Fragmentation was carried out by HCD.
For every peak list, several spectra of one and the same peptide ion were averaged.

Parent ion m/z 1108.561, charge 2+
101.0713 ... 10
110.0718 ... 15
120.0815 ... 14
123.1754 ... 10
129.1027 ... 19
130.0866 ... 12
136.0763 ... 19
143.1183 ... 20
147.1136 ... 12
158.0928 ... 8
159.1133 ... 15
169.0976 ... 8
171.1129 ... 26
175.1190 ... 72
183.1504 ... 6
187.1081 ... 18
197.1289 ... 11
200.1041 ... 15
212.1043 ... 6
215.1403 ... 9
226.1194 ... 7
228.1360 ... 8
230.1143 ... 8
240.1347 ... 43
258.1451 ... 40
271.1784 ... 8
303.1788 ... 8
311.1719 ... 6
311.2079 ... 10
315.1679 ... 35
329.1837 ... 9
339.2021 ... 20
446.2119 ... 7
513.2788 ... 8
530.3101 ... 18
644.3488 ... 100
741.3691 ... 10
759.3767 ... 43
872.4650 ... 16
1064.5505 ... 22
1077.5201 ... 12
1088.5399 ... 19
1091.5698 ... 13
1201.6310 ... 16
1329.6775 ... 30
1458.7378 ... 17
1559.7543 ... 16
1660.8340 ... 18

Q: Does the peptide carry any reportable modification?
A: Yes, it carries deamidation on N16.

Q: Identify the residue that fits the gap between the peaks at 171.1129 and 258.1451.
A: The gap is 87.0322, which matches serine (S), residue mass 87.0320.

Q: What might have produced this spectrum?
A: GISVAQTTEGALSEIN[+0.9840]NNLQR (confidence 90%); else GISVAQTTEGALSEINN[+0.9840]NLQR (confidence 10%)
The doubt is over which residue is modified.

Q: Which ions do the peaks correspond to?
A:
y1 175.1190
y2 303.1788
y4 530.3101
y5 644.3488
y6 759.3767
y7 872.4650
y9 1088.5399
y10 1201.6310
y12 1329.6775
y13 1458.7378
y14 1559.7543
y15 1660.8340
b2 171.1129
b3 258.1451
y1-NH3 158.0928
y4-NH3 513.2788
b3-H2O 240.1347
b4-H2O 339.2021
b8-NH3 741.3691
a2 143.1183
internal SV-CO 159.1133
internal SV-H2O 169.0976
internal SV 187.1081
internal AQ 200.1041
internal QT-H2O 212.1043
internal NL 228.1360
internal QT 230.1143
internal GALS 329.1837
imm(Q) 101.0713

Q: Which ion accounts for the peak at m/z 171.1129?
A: m/z 171.1129 = b2; the first 2 residues (GI), charge 1+.